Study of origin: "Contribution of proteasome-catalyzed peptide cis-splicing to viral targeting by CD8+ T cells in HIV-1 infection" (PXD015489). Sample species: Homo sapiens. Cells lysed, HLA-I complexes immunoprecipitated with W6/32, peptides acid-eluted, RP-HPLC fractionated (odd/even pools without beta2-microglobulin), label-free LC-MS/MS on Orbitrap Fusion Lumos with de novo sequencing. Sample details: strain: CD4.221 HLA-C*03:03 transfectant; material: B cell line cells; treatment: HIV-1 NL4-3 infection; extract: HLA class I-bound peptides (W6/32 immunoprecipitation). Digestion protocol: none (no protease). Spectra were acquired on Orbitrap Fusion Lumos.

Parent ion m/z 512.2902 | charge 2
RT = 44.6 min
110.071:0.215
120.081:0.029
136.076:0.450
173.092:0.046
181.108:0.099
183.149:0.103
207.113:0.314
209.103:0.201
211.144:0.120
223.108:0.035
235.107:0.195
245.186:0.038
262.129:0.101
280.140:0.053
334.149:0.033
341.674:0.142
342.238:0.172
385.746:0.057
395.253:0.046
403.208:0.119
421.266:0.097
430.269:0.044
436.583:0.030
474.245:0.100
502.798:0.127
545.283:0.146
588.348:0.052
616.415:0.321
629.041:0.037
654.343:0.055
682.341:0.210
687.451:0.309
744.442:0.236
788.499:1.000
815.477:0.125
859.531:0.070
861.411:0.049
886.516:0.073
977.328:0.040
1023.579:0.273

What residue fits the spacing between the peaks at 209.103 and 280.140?
The difference is 71.037, which corresponds to alanine (A), residue mass 71.037.

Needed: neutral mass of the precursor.
The expression (m/z − 1.00728) × 2 evaluates to 1022.566 Da.

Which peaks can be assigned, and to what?
245.186 y2+, 342.238 y3+, 744.442 y7+, 815.477 y8+, 886.516 y9+, 209.103 b2+, 280.140 b3+, 474.245 b5+, 545.283 b6+, 682.341 b7+, 341.674 b7++, 262.129 b3-H2O+, 181.108 a2+, 654.343 a7+, 403.208 int(PPAH), 110.071 H immonium

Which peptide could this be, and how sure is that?
HAAPPAHPLL
Assignment confidence: 99%

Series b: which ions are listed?
b2, b3, b5, b6 and b7.

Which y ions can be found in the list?
y2, y3, y7, y8 and y9.

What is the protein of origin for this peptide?
Protein KRBA1 (KRBA1, A5PL33), residues 942 to 951.